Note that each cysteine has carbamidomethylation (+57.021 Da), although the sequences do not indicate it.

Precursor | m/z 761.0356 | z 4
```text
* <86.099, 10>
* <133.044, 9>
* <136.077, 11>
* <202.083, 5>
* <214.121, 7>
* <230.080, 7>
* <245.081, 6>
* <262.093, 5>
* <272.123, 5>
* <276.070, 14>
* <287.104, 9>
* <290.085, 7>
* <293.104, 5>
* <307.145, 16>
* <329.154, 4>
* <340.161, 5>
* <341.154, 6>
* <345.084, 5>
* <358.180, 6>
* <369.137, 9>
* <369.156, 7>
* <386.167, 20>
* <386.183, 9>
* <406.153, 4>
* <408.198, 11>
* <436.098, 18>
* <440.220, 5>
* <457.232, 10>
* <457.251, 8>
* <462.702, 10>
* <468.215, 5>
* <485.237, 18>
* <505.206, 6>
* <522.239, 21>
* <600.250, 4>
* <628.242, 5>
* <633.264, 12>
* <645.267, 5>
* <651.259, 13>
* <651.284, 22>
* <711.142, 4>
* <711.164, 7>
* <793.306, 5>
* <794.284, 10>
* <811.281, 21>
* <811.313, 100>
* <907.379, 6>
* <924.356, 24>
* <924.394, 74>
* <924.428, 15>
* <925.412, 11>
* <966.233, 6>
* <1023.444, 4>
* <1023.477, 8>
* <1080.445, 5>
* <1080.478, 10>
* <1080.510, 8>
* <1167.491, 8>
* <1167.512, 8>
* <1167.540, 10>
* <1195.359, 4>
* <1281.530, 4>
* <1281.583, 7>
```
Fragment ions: 307.145 -> y2 | 408.198 -> y3 | 522.239 -> y4 | 651.284 -> y5 | 811.313 -> y6 | 406.153 -> y6^2 | 924.394 -> y7 | 462.702 -> y7^2 | 1023.444 -> y8 | 1080.478 -> y9 | 1167.512 -> y10 | 214.121 -> b2 | 386.167 -> b4 | 485.237 -> b5 | 645.267 -> b6 | 1195.359 -> b10 | 505.206 -> y4-NH3 | 633.264 -> y5-H2O | 793.306 -> y6-H2O | 794.284 -> y6-NH3 | 907.379 -> y7-NH3 | 369.137 -> b4-NH3 | 468.215 -> b5-NH3 | 628.242 -> b6-NH3 | 202.083 -> NS internal | 230.080 -> ND internal | 272.123 -> DGV internal | 436.098 -> CDC internal | 86.099 -> immonium L/I | 133.044 -> immonium C(cam) | 136.077 -> immonium Y
Top candidate: VNDGVCDCCDGTDEYNSGVICENTCK 99%
Calculated monoisotopic mass: 3040.1249 Da | Intensity explained: 63% | Backbone bonds with an ion: 14 of 25 | Source protein: Glucosidase 2 subunit beta (PRKCSH, P14314) | Taxon: Homo sapiens | Order not fixed by the main ion series: V1-N2, D3-G4, D7-D10, G11-N16, C25-K26

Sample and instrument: Taxonomy: Homo sapiens. Proteolytic enzyme: trypsin. Mass spectrometer used: TripleTOF 5600.